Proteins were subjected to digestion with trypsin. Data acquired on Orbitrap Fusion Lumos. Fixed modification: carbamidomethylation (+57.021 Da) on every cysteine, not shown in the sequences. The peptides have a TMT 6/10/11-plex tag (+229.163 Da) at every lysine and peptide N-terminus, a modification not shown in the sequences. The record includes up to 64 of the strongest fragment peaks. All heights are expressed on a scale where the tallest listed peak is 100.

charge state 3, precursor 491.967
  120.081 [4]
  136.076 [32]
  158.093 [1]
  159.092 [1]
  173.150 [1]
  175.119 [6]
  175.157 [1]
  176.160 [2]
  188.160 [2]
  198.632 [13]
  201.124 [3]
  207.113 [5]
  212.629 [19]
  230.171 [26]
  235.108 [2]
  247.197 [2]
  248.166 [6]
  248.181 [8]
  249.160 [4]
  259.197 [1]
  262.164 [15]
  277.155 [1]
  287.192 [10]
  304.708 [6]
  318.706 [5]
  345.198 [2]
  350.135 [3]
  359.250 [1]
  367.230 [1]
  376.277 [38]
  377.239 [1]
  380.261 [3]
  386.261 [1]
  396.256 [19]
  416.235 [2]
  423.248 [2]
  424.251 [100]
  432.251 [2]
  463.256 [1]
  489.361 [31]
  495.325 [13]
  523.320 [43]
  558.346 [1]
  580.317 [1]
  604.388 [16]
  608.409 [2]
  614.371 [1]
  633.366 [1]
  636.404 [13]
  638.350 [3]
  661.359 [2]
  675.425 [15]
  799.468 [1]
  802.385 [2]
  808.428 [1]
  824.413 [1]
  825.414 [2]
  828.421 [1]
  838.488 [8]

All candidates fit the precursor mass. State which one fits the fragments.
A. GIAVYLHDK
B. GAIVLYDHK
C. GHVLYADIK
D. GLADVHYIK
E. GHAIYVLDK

C - GHVLYADIK. b and y ions with a match: 2 for A, 2 for B, 13 for C, 3 for D and 5 for E.

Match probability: 99%
Fragment matches: 376.28 y1+, 489.36 y2+, 604.39 y3+, 675.43 y4+, 838.49 y5+, 287.19 b1+, 424.25 b2+, 212.63 b2++, 523.32 b3+, 262.16 b3++, 636.40 b4+, 318.71 b4++, 799.47 b5+, 359.25 y1-NH3+, 259.20 a1+, 396.26 a2+, 495.33 a3+, 608.41 a4+, 207.11 internal YA-CO, 235.11 internal YA, 249.16 internal LY-CO, 277.16 internal LY, 350.14 internal YAD, 136.08 immonium Y, 230.17 whole tag